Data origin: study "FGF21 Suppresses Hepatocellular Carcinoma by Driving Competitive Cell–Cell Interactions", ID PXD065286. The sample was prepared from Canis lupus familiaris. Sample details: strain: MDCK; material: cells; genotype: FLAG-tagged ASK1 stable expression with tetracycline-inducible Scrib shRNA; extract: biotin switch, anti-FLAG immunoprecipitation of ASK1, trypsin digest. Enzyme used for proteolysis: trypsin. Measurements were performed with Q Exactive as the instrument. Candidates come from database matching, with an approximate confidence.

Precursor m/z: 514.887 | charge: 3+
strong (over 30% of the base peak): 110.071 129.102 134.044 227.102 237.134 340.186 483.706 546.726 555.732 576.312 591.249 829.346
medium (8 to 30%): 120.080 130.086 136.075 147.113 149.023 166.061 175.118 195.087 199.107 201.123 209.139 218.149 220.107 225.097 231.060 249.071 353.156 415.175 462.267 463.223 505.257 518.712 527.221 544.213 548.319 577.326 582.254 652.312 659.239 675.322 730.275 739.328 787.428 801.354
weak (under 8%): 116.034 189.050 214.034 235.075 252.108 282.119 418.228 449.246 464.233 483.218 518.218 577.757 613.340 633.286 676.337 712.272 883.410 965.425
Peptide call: HGGYEDAVHSGALDD
P(correct): 0.99
PTMs: none | Elemental formula: C64H91N19O26 | Calculated monoisotopic mass: 1541.6383 Da | Explained intensity: 45% | Backbone bonds with an ion: 13 of 14 | From protein: T-complex protein 1 subunit alpha (TCP1, A0A8C0NFB2) | Protein positions: 542-556 | Species: Canis lupus | Precursor neutral mass: 1541.639 Da | Residues the ladder does not order: H1-G2
Ions assigned:
  134.044 y(1)
  249.071 y(2)
  195.087 b(2)
  252.108 b(3)
  415.175 b(4)
  544.213 b(5)
  659.239 b(6)
  730.275 b(7)
  829.346 b(8)
  483.706 b(9)^2
  527.221 b(10)^2
  555.732 b(11)^2
  591.249 b(12)^2
  116.034 y(1)-H2O
  231.060 y(2)-H2O
  712.272 b(7)-H2O
  518.218 b(10)-H2O^2
  546.726 b(11)-H2O^2
  801.354 a(8)
  225.097 HS internal
  282.119 HSG internal
  353.156 HSGA internal
  110.071 Imm-H
  136.075 Imm-Y
Likely co-fragmented peptide: VHPEIPESM[Oxidation]SAEAK/3 at m/z 514.25, with y(1) 147.113, y(2) 218.149, b(2) 237.134, y(4) 418.228, y(5) 505.257, b(5) 576.312, y(7) 739.328, y(9) 965.425